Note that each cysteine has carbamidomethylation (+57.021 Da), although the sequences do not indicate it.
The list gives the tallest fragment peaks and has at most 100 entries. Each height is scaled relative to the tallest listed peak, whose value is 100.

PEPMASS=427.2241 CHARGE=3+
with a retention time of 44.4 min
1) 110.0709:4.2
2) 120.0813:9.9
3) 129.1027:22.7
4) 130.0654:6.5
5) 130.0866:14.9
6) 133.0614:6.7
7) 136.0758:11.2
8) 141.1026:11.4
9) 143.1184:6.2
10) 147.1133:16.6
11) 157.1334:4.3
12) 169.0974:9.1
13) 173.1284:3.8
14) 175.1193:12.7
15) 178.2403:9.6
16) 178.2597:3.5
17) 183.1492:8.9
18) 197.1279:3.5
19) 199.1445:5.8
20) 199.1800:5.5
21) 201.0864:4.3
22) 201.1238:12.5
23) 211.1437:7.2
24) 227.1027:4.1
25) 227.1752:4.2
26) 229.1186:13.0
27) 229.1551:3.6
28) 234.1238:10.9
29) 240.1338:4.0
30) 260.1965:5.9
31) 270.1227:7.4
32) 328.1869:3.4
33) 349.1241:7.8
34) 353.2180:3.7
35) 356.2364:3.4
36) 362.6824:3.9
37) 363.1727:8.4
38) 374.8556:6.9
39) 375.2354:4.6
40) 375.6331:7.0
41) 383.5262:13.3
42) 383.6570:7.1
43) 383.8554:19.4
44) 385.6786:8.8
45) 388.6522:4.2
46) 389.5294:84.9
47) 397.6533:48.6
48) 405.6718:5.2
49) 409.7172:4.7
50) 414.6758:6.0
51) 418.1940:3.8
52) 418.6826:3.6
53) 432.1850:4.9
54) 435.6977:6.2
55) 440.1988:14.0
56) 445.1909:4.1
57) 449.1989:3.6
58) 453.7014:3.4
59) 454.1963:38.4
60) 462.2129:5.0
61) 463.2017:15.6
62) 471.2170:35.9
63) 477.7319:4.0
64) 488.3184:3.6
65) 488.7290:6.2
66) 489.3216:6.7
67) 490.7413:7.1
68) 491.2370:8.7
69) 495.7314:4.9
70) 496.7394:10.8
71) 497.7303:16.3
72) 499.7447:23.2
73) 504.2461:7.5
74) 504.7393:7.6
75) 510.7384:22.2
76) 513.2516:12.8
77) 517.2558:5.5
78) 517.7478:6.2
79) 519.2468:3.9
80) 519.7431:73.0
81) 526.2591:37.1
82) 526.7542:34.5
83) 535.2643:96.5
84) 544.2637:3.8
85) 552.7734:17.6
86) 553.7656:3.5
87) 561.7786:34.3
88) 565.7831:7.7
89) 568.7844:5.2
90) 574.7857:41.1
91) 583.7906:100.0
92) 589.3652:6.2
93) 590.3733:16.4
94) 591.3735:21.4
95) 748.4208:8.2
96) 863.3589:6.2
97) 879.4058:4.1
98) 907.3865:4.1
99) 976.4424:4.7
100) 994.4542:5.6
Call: LPAATSQAELLK plus a calcium ion in place of two protons (+37.947 Da), site not determined (90%)
Protein: Bifunctional protein FolD (folD, Q2RIB4)
Taxon: Moorella thermoacetica
Precursor neutral mass: 1278.650 Da
Labelled peaks:
- 583.79: y11^2
- 535.26: y10^2
- 389.53: y11^3
- 574.79: y11-H2O^2
- 526.26: y10-H2O^2
- 526.75: y10-NH3^2
- 499.74: y9^2
- 129.10: y1-H2O
- 147.11: y1
- 130.09: y1-NH3
- 183.15: a2
- 491.24: y9-NH3^2
- 211.14: b2
- 490.74: y9-H2O^2
- 260.20: y2
- 907.39: b9
- 240.13: PAA internal
- 353.22: b4

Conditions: Sample origin: Moorella thermoacetica ATCC 39073. Experimental condition: strain: ATCC 39073. The peptides come from proteins digested with trypsin. The measurements used Orbitrap Fusion Lumos as the mass spectrometer and HCD for fragmentation.